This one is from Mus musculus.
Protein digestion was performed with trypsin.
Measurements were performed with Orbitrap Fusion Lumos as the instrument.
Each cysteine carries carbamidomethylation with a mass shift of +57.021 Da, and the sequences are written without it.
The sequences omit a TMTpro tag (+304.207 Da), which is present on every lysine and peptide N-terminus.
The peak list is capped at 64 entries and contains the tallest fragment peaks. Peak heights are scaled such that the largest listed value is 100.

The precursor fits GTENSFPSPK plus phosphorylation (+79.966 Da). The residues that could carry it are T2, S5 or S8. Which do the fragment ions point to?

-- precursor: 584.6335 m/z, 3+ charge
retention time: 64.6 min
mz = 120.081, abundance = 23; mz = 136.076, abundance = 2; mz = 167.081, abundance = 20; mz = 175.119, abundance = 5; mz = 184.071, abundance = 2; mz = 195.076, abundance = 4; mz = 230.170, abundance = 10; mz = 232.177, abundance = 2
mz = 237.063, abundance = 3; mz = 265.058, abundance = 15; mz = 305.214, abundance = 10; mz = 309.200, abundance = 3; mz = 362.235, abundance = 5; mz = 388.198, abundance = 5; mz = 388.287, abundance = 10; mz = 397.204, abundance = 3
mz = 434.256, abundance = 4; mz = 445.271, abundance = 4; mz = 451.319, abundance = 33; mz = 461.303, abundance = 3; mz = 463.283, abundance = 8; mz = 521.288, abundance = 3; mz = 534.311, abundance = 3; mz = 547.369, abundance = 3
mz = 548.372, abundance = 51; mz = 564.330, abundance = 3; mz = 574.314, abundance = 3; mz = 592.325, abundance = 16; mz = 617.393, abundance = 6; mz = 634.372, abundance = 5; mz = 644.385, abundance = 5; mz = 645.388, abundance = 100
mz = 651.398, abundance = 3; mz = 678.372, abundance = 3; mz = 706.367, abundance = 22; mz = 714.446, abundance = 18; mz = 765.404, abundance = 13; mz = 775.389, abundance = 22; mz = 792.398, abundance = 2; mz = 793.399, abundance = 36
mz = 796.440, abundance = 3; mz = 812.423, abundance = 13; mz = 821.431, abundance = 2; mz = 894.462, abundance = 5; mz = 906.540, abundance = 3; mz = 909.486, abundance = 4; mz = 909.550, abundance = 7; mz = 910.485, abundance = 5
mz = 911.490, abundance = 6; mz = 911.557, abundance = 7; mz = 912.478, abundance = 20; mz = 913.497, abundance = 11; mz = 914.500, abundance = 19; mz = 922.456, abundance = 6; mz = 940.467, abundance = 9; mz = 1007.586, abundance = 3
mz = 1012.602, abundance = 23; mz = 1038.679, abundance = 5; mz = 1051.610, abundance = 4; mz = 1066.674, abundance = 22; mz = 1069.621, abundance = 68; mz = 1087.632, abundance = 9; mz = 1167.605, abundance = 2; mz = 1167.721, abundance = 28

Putting the modification on S8 matches b5 at 793.399, y4 at 812.423 and b6 at 940.467; putting it on S5 does not. There is a fit between b3 at 592.325, b4 at 706.367 and b5 at 793.399 and S8, and none between b3 at 592.325, b4 at 706.367 and b5 at 793.399 and T2. Position of the modification: S8. Written out: GTENSFPS(ph)PK.

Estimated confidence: confident, 99%
Annotation: 120.081 imm F; 305.214 tag ion; 309.200 y3-98^2+; 362.235 b1; 445.271 b2-18; 451.319 y1; 463.283 b2; 548.372 y2; 564.330 a3; 574.314 b3-18; 592.325 b3; 617.393 y3-98; 678.372 a4; 706.367 b4; 714.446 y4-98; 765.404 a5; 775.389 b5-18; 793.399 b5; 812.423 y4; 912.478 a6; 922.456 b6-18; 940.467 b6